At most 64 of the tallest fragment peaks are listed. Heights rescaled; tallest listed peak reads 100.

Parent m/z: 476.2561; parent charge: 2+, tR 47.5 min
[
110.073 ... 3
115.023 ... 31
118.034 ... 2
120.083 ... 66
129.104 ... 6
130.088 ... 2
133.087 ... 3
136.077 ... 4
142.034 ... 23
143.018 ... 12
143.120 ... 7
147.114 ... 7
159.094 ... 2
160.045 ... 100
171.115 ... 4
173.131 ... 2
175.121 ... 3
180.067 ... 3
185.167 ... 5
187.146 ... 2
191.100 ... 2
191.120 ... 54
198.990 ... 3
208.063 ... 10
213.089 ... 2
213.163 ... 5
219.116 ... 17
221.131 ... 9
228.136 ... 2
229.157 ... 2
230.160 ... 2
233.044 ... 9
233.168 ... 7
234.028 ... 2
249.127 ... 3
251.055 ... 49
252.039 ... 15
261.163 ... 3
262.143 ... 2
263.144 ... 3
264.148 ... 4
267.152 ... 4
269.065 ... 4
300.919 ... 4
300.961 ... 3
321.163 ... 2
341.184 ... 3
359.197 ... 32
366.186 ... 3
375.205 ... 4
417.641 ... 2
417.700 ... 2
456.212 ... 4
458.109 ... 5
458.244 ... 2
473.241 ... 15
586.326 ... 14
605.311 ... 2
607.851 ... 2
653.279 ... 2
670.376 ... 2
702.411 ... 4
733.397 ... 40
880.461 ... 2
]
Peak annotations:
147.11	y1 +K
262.14	y2 +D
359.20	y3 +P
473.24	y4 +N
586.33	y5 +L
733.40	y6 +F
880.46	y7 +F
219.12	b2 +AF
366.19	b3 +F
129.10	y1-H2O
130.09	y1-NH3
341.18	y3-H2O
456.21	y4-NH3
191.12	a2
213.09	internal-PD
228.14	internal-LN
233.17	internal-FL-CO
261.16	internal-FL
375.21	internal-FLN
120.08	imm. F
Plausible peptides:
1) AFFLNPDK (confident)
Modifications: none
Formula: C46H66N10O12
Calculated mass: 950.4862 Da
Precursor mass error: +12.1 ppm
Bonds covered: 7 of 7
Neutral mass: 950.498 Da
Order not fixed by the main ion series: none

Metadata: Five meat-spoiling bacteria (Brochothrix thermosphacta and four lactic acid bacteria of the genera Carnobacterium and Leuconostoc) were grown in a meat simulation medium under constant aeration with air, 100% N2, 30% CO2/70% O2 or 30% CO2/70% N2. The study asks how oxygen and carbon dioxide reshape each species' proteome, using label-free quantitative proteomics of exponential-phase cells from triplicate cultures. Experimental condition: material: bacterial cells; medium: meat simulation medium; time: exponential growth phase. Peptides were produced with trypsin as the protease. Instrument used: Q Exactive HF-X. Fragmentation used: HCD.